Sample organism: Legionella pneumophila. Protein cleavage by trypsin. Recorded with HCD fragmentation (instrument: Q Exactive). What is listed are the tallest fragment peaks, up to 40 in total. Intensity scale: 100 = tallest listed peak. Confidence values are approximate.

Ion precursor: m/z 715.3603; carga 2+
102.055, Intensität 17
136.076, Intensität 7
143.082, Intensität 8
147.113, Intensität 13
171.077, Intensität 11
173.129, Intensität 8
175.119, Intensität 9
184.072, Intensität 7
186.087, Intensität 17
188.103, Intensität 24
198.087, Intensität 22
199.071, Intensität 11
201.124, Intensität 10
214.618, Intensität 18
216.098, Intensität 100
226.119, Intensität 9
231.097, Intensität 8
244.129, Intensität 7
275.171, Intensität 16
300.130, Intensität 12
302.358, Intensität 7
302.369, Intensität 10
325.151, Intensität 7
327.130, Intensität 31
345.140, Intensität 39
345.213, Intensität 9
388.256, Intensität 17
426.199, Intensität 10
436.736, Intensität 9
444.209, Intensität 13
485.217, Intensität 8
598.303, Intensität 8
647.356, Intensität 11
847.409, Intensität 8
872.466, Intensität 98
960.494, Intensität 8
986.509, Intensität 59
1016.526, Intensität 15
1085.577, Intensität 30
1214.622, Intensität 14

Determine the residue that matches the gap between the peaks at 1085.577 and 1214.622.
They sit 129.045 apart, and that matches glutamate (E) (residue mass 129.043).

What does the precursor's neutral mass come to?
1428.706 Da, where the mass equals 2 times (m/z − 1.00728).

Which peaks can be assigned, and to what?
b2 (216.098) | y8 (872.466) | y9 (986.509) | b3 (345.140) | b3-H2O (327.130) | y10 (1085.577) | a2 (188.103) | b2-H2O (198.087) | y4 (388.256) | immonium E (102.055) | y3 (275.171) | y11 (1214.622) | b4 (444.209) | y1 (147.113) | y6 (647.356) | b2-NH3 (199.071) | b4-H2O (426.199) | y2-NH3 (201.124) | internal PQ (226.119) | y8++ (436.736) | internal PQC(+57.02)V (485.217) | internal PQC(+57.02)VL (598.303) | internal TE (231.097)

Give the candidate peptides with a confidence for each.
NTEVNPQC(+57.02)VLGAK (prob. 99%)

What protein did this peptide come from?
Acyltransferase (I8Y58_001971, A0AAN5R5H6), residues 404 to 416; it is shared, with other genes numbering 3.

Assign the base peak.
Ion b2 is the peak at m/z 216.098: the first 2 residues (NT), charge 1+.

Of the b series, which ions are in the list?
b2, b3 and b4.